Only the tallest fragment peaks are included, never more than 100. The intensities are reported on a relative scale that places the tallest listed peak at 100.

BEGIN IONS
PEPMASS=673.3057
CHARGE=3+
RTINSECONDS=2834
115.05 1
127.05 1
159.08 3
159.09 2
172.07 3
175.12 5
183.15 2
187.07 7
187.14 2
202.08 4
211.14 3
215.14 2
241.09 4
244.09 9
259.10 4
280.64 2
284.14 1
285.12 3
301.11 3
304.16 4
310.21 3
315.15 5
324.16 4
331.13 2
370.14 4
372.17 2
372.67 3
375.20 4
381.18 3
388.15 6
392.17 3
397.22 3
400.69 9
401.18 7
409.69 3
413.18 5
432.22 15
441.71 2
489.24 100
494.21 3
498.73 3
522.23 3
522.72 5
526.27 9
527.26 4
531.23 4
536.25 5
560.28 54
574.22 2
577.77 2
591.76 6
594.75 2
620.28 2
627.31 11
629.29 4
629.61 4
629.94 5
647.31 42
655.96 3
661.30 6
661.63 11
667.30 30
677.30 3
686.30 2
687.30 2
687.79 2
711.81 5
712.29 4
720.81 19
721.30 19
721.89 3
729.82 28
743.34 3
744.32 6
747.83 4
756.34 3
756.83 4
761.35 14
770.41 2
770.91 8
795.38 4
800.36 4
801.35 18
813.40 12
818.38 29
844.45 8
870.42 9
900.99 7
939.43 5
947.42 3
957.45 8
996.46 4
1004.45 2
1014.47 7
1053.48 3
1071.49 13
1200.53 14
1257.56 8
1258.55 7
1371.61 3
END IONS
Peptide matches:
1) LPWETWGSGGEGNSAGGAER - 98%
PTMs: none | Molecular formula: C86H124N26O31 | Calculated monoisotopic mass: 2016.8926 Da | Explained intensity: 74% | Bond coverage: 18 of 19 | Protein's organism: Homo sapiens
Fragment ions:
  175.12 y1 +R
  304.16 y2 +E
  375.20 y3 +A
  432.22 y4 +G
  489.24 y5 +G
  560.28 y6 +A
  280.64 y6++
  647.31 y7 +S
  324.16 y7++
  761.35 y8 +N
  381.18 y8++
  818.38 y9 +G
  409.69 y9++
  947.42 y10 +E
  1004.45 y11 +G
  531.23 y12++ +G
  211.14 b2 +LP
  397.22 b3 +W
  526.27 b4 +E
  627.31 b5 +T
  813.40 b6 +W
  870.42 b7 +G
  957.45 b8 +S
  1014.47 b9 +G
  1071.49 b10 +G
  1200.53 b11 +E
  1257.56 b12 +G
  1371.61 b13 +N
  629.29 y7-H2O
  315.15 y7-H2O++
  743.34 y8-H2O
  744.32 y8-NH3
  372.17 y8-H2O++
  372.67 y8-NH3++
  800.36 y9-H2O
  801.35 y9-NH3
  400.69 y9-H2O++
  401.18 y9-NH3++
  494.21 y11-NH3++
  522.23 y12-H2O++
  522.72 y12-NH3++
  594.75 y14-NH3++
  687.30 y15-H2O++
  687.79 y15-NH3++
  795.38 b6-H2O
  939.43 b8-H2O
  996.46 b9-H2O
  1053.48 b10-H2O
  183.15 a2
  667.30 parent-H2O+++
  115.05 int(GG)
  159.08 int(SA)
  172.07 int(GN)
  187.07 int(GE)
  202.08 int(NS)
  241.09 int(GNS-H2O)
  244.09 int(GGE)
  259.10 int(GNS)
  284.14 int(PW)
  301.11 int(EGN)
  331.13 int(SGGE)
  388.15 int(EGNS)
  413.18 int(PWE)
  159.09 immonium W

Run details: The sample was taken from Homo sapiens. The peptides result from digestion with trypsin. Fragmented by HCD.